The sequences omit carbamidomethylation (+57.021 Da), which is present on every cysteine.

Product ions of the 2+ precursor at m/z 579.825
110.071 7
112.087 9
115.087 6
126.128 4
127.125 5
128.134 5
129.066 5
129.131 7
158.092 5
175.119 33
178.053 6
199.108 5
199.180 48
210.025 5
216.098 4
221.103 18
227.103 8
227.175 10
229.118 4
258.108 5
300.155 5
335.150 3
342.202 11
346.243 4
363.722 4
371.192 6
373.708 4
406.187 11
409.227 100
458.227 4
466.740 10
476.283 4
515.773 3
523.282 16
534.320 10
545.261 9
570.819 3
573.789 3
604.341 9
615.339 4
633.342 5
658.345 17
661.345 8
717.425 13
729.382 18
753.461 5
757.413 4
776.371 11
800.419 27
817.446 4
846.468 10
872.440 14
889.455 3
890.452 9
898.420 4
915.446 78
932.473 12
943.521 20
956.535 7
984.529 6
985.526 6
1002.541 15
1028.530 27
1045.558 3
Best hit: IIDAALRACR
ID confidence: 99%
PTMs: only the fixed ones | Elemental formula: C48H87N17O14S | Intensity explained: 68% | Bonds covered: 7 of 9 | Protein match: Cytochrome c oxidase subunit 5A, mitochondrial (Cox5a, P12787) | Residues: 84-93 | Order not shown by the fragments: A5-R7
What each peak is: 175.119 (y1) | 335.150 (y2) | 406.187 (y3) | 373.708 (y6^2+) | 817.446 (y7) | 409.227 (y7^2+) | 932.473 (y8) | 466.740 (y8^2+) | 1045.558 (y9) | 523.282 (y9^2+) | 227.175 (b2) | 342.202 (b3) | 753.461 (b7) | 984.529 (b9) | 158.092 (y1-NH3) | 545.261 (y4-NH3) | 658.345 (y5-NH3) | 729.382 (y6-NH3) | 800.419 (y7-NH3) | 915.446 (y8-NH3) | 458.227 (y8-NH3^2+) | 1028.530 (y9-NH3) | 199.180 (a2) | 956.535 (a9) | 570.819 (prec-H2O^2+) | 229.118 (int(ID)) | 258.108 (int(DAA)) | 300.155 (int(IDA)) | 371.192 (int(IDAA)) | 112.087 (immonium R-NH3) | 985.526 (b9 isotope)

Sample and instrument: The study's record names Acyrthosiphon pisum and Mus musculus. The sample: material: tissue membrane protein fraction (pooled TMT mix of six tissues); tmt channels: kidney, heart, brain, liver, brown adipose tissue, white adipose tissue (2 replicates each), tissue mixture; extract: SDC-ACE enriched de-palmitoylated peptides; method: TMTpro labelling, high pH RP fractionation, Orbitrap Exploris 480, HCD; fraction: high pH fraction 03. Proteins were cut into peptides with trypsin. MS2 fragmentation method: HCD.